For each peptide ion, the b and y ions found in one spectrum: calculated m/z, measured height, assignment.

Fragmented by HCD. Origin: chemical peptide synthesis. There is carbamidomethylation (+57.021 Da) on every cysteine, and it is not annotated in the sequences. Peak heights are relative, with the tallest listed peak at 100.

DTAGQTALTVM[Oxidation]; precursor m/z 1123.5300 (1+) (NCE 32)
645.284;100 b7
265.122;91 y2
166.053;79 y1
574.247;66 b6
473.199;64 b5
479.253;56 y4
366.169;48 y3
758.368;32 b8
288.119;25 b3
345.140;19 b4
859.416;19 b9

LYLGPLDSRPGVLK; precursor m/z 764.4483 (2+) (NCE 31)
1138.658;100 y11
277.155;88 b2
569.833;77 y11++
626.375;74 y12++
1081.636;67 y10
756.473;53 y7
541.322;52 y10++
1251.742;42 y12
707.906;22 y13++
871.500;22 y8
147.113;17 y1
260.197;13 y2
984.584;11 y9
513.340;10 y5
390.239;8 b3
447.260;7 b4
1268.700;6 b12
1015.557;3 b9

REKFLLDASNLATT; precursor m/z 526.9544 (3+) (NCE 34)
587.814;100 b10++
221.113;76 y2
120.066;69 y1
644.356;32 b11++
674.398;31 b5
451.758;24 b7++
561.314;22 b4
902.509;20 b7
1174.621;20 b10
487.277;19 b8++
337.703;17 b5++
530.793;16 b9++
414.246;15 b3
787.482;14 b6
973.547;12 b8
394.245;9 b6++
286.151;7 b2
281.161;6 b4++
1060.579;5 b9
679.875;4 b12++

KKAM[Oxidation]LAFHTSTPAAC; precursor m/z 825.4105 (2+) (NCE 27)
418.175;100 y4
736.390;89 b14++
700.871;46 b13++
1232.646;45 b11
250.086;21 y2
179.048;17 y1
519.223;12 y5
616.826;12 b11++
761.363;12 y14++
943.518;12 b8
991.430;10 y9
1044.566;10 b9
659.391;9 b6
844.362;9 y8
1393.624;8 y13
257.197;7 b2
806.459;7 b7
1322.587;7 y12
665.353;6 b12++
1131.598;6 b10
1471.773;6 b14
1062.467;5 y10
588.354;4 b5
1400.735;4 b13
707.303;3 y7
1175.551;3 y11
321.123;2 y3
328.234;2 b3
566.303;2 b10++

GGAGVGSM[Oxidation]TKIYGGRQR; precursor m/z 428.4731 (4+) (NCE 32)
457.238;100 y12+++
685.354;42 y12++
509.268;32 y14+++
539.809;29 y9++
490.261;25 y13+++
425.238;20 y7++
438.231;17 y11+++
489.286;16 y8++
175.119;15 y1
409.221;13 y10+++
243.109;12 b4
115.050;11 b2
186.087;11 b3
613.327;8 y10++
368.696;7 y6++
656.843;6 y11++
532.947;5 y15+++
287.164;3 y5++
303.178;2 y2
342.177;2 b5
573.322;2 y5
734.888;1 y13++
736.385;1 y6

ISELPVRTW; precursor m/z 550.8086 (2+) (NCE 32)
658.367;100 y5
987.526;34 y8
900.494;25 y7
330.166;24 b3
771.451;20 y6
205.097;14 y1
201.123;12 b2
329.687;7 y5++
561.314;5 y4
443.250;4 b4

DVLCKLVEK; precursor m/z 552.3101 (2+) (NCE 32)
889.518;100 y7
776.433;75 y6
445.262;69 y7++
215.103;54 b2
276.155;39 y2
957.507;28 b8
147.113;25 y1
616.403;25 y5
729.396;23 b6
328.187;18 b3
488.308;18 y4
494.797;14 y8++
828.465;14 b7
375.224;10 y3

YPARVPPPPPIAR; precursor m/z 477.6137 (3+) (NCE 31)
553.346;100 y5
342.695;92 b6++
391.221;66 b7++
650.398;54 y6
456.293;51 y4
587.330;31 b5
634.385;30 y12++
439.748;15 b8++
294.169;13 b5++
747.451;12 y7
175.119;11 y1
585.859;11 y11++
488.262;9 b4
374.229;8 y7++
277.176;7 y5++
325.703;7 y6++
422.756;7 y8++
684.383;5 b6
261.123;4 b2
781.436;3 b7
359.240;2 y3
844.504;2 y8
244.634;1 b4++
246.156;1 y2

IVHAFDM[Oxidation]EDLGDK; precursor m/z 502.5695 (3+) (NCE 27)
547.272;100 y5
432.245;80 y4
676.315;72 y6
319.161;67 y3
683.351;64 b6
415.697;26 b7++
342.179;25 b6++
350.219;25 b3
647.274;22 y11++
147.113;20 y1
421.256;20 b4
537.732;20 b9++
830.387;20 b7
213.160;17 b2
696.809;17 y12++
262.140;15 y2
412.179;15 y7++
568.324;14 b5
1074.456;13 b9
480.218;12 b8++
823.350;7 y7
938.377;4 y8
959.429;4 b8
1156.483;4 y10
1085.446;3 y9
216.626;2 y4++
274.140;2 y5++
543.226;2 y9++

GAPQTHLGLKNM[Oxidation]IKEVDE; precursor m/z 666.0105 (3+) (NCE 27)
934.483;100 y16++
821.927;50 y14++
148.060;33 y1
263.087;33 y2
129.066;25 b2
226.119;25 b3
771.403;25 y13++
885.956;25 y15++
619.293;17 y5
646.332;17 y11++
689.369;17 b13++
702.874;17 y12++
867.472;17 b16++
875.473;17 b9
924.985;17 b17++
561.279;8 y9++
705.368;8 b7
732.377;8 y6
993.456;8 y8

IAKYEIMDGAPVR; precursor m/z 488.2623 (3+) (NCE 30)
614.326;100 y6
499.299;93 y5
371.240;91 y3
605.329;32 b5
718.413;28 b6
745.366;27 y7
186.124;25 y3++
175.119;17 y1
442.277;13 y4
675.348;9 y12++
185.128;8 b2
639.829;8 y11++
1150.556;6 y10
274.187;5 y2
858.450;5 y8
313.223;4 b3
476.287;4 b4
987.493;4 y9
373.187;3 y7++
221.642;2 y4++
303.168;2 b5++
359.710;2 b6++
482.744;2 b8++
849.454;2 b7
1021.502;2 b9

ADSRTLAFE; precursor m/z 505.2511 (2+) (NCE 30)
715.373;100 b7
148.060;61 y1
295.129;53 y2
862.442;43 b8
644.336;21 b6
823.431;10 y7
187.071;5 b2
358.190;3 b7++
430.204;3 b4
531.252;3 b5
938.458;3 y8
322.672;2 b6++
366.166;2 y3